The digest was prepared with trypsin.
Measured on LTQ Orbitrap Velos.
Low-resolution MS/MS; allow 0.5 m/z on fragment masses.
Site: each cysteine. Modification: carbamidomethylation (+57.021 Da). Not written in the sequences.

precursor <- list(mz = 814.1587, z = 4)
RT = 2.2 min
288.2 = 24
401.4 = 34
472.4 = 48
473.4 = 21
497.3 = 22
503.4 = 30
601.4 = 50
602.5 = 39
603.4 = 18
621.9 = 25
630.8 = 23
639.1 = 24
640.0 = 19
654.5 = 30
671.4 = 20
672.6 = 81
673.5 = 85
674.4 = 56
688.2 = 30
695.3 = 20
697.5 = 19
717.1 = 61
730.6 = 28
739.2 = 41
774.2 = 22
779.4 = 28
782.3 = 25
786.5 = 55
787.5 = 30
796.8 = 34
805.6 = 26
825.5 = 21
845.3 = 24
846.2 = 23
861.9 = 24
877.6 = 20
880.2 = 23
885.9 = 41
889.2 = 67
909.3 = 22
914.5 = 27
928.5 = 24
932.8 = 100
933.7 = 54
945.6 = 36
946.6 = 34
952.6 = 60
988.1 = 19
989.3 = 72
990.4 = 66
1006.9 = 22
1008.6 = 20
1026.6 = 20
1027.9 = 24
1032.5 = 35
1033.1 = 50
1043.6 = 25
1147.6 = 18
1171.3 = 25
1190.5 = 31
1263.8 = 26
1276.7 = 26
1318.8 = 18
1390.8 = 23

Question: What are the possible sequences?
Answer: AGM[Oxidation]VQGLLQEFSLSSQEGVALM[Oxidation]CLAEALLR
How sure: 0.99
Runners-up: none in contention

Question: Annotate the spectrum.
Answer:
y2	288.2
y3	401.4
y4	472.4
y4 isotope	473.4
b5	503.4
y5	601.4
y11++	639.1
y6	672.6
b7	673.5
y13++	717.1
b8	786.5
b8 isotope	787.5
y16-H2O++	880.2
y16++	889.2
b9	914.5
y8-NH3	928.5
y17++	932.8
y8	945.6
y18++	989.3
b10-NH3	1026.6
y19++	1032.5
b10	1043.6
b11	1190.5
y11	1276.7
b13	1390.8

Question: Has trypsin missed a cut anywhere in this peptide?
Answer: None were missed.